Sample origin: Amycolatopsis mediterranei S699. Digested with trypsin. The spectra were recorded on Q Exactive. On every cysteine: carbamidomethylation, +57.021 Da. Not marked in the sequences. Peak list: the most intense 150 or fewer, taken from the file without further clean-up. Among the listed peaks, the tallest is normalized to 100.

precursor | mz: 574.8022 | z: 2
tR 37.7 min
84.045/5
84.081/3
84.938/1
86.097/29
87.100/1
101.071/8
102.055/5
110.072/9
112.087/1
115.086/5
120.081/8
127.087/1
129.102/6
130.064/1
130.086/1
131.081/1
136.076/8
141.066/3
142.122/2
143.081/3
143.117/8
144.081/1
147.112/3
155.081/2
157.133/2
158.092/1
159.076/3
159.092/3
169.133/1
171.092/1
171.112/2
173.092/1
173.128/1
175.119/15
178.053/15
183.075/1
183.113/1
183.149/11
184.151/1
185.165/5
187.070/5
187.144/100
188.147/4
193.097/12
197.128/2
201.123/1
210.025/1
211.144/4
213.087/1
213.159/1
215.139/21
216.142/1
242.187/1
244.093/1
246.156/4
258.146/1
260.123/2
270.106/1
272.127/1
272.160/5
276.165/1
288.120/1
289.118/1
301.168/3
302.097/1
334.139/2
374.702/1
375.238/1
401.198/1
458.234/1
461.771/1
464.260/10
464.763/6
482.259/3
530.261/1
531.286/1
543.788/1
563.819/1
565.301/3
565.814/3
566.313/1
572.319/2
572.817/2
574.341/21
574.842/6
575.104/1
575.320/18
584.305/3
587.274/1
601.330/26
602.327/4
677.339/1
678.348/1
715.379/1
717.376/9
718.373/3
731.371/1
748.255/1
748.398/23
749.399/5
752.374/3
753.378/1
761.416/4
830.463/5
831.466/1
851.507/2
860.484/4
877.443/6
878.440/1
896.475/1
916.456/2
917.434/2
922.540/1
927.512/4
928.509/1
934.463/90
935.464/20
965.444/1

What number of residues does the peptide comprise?
10 residues long.

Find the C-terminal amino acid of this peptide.
The residue is arginine (R).

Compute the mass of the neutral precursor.
1147.590 Da, where the mass equals 2 times (m/z − 1.00728).

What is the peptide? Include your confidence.
  TIGEFPETVR	0.99

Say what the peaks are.
175.119 y1, 375.238 y3, 601.330 y5, 301.168 y5^2, 748.398 y6, 374.702 y6^2, 877.443 y7, 934.463 y8, 215.139 b2, 272.160 b3, 401.198 b4, 158.092 y1-17, 584.305 y5-17, 731.371 y6-17, 916.456 y8-18, 917.434 y8-17, 197.128 b2-18, 530.261 b5-18, 187.144 a2, 143.117 internal-IG-28, 159.076 internal-GE-28, 171.112 internal-IG, 173.128 internal-TV-28, 183.113 internal-TV-18, 187.070 internal-GE, 201.123 internal-TV, 334.139 internal-GEF, 84.045 imm(E-18), 86.097 imm(L/I), 102.055 imm(E), 112.087 imm(R-17), 120.081 imm(F), 87.100 imm(L/I) M+1, 188.147 a2 M+1, 216.142 b2 M+1, 749.399 y6 M+1, 878.440 y7 M+1, 935.464 y8 M+1